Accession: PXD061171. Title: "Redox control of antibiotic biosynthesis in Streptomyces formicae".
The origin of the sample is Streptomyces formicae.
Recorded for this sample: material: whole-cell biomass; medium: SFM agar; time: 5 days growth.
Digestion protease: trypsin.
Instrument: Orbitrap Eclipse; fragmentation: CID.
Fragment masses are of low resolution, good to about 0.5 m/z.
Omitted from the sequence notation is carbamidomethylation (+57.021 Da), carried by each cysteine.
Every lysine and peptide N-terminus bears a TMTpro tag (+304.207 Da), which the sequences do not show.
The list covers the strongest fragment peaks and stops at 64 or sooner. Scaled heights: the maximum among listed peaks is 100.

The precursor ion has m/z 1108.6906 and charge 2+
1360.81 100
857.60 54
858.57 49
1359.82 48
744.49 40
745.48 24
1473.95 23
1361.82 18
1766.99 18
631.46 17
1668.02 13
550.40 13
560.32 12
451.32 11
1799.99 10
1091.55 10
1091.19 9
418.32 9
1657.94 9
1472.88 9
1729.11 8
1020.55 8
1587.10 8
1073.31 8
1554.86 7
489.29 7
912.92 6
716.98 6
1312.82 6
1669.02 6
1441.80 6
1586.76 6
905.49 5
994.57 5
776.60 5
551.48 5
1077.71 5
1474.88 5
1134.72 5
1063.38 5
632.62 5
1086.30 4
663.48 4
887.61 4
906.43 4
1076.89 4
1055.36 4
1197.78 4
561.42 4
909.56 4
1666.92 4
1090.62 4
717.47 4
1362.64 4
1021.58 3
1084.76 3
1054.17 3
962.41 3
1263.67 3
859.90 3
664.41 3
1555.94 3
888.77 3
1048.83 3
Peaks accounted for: 418.32 is b(1) | 451.32 is y(1) | 489.29 is b(2) | 550.40 is y(2) | 551.48 is y(2) iso1 | 560.32 is b(3) | 561.42 is b(3) iso1 | 631.46 is b(4) | 632.62 is b(4) iso1 | 663.48 is y(3) | 744.49 is b(5) | 745.48 is b(5) iso1 | 776.60 is y(4) | 857.60 is b(6) | 887.61 is y(5)-H2O | 905.49 is y(5) | 1020.55 is y(6) | 1021.58 is y(6) iso1 | 1359.82 is y(9) | 1472.88 is y(10) | 1666.92 is b(13)
Likeliest peptide: LAAALLPEIDELIVK
Reliability: confident
Also possible: nothing close
Mods: only the fixed ones; Elemental formula: C91[13C]14H180N18[15N]4O28; Precursor mass error: -1.0 ppm; Matched intensity: 41%; Cleavages seen: 12 of 14; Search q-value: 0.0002; Species: Streptomyces formicae; Neutral mass: 2215.367 Da; Residues whose order the peaks leave open: P7-I9